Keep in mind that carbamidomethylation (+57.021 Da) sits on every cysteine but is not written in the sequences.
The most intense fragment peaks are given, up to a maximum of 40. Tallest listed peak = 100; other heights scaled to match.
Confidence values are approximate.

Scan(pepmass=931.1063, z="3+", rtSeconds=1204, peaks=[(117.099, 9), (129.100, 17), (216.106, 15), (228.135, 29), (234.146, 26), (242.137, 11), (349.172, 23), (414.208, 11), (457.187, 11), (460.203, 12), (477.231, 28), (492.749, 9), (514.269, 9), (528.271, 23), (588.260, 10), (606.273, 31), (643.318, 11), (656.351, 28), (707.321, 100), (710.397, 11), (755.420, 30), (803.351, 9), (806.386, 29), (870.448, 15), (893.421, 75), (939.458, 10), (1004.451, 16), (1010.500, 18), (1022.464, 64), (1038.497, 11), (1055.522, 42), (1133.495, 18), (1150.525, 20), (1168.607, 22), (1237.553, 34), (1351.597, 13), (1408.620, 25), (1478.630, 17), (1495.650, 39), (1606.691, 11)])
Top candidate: VQWK(+114.03)VDNALQSGNSQESVTEQDSK - very likely
Elemental formula: C116H183N33O47 | Calculated monoisotopic mass: 2790.2944 Da | Explained intensity: 82% | Bonds covered: 20 of 23 | Residues the ladder does not order: V1-Q2, K4-V5, S23-K24
Identified fragments: b2 = 228.135 | y2 = 234.146 | y3 = 349.172 | b3 = 414.208 | y4-17 = 460.203 | y4 = 477.231 | b7^2+ = 492.749 | y5-18 = 588.260 | y5 = 606.273 | y6 = 707.321 | b5 = 755.420 | y15-18^2+ = 803.351 | y7 = 806.386 | b6 = 870.448 | y8 = 893.421 | y9-18 = 1004.451 | y9 = 1022.464 | b8-17 = 1038.497 | b8 = 1055.522 | y10-17 = 1133.495 | y10 = 1150.525 | b9 = 1168.607 | y11 = 1237.553 | y12 = 1351.597 | y13 = 1408.620 | y14-17 = 1478.630 | y14 = 1495.650 | y15-17 = 1606.691

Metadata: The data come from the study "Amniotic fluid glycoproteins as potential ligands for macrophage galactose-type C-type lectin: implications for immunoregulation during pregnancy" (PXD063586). Biological source: Homo sapiens. Experimental condition: material: amniotic fluid. Digestion: trypsin. The spectra were recorded on Orbitrap Exploris 480.